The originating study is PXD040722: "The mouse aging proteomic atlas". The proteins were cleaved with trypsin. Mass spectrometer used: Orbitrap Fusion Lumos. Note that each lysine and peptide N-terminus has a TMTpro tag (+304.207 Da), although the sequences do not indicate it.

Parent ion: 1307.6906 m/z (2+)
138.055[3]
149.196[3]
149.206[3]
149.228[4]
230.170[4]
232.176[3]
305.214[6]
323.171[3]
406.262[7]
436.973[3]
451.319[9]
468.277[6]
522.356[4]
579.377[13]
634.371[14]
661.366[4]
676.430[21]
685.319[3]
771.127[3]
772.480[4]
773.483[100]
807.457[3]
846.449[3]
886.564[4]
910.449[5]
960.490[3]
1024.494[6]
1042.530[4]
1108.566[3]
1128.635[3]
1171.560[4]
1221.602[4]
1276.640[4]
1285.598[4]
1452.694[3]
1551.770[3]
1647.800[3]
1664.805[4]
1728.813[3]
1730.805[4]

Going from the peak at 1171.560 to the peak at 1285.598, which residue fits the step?
The interval measures 114.038 and matches asparagine (N), residue mass 114.043.

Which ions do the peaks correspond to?
y1 = 451.319; y2 = 522.356; y3 = 579.377; y4 = 676.430; y5 = 773.483; y6 = 886.564; b1 = 406.262; b3 = 634.371; b5 = 910.449; b6 = 1024.494; b7 = 1171.560; b8 = 1285.598; b12 = 1728.813; b5-64 = 846.449; b6-64 = 960.490; b8-64 = 1221.602; b12-64 = 1664.805; internal PPGA = 323.171; whole tag = 305.214

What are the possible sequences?
- TLDM(+15.99)ENFNTEVNIPPGAK, 99%

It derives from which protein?
Inter-alpha-trypsin inhibitor heavy chain H2 (Itih2, Q61703), residues 159 to 176.

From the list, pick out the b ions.
b1, b3, b5, b6, b7, b8 and b12.

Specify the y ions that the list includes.
y1, y2, y3, y4, y5 and y6.

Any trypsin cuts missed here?
None present.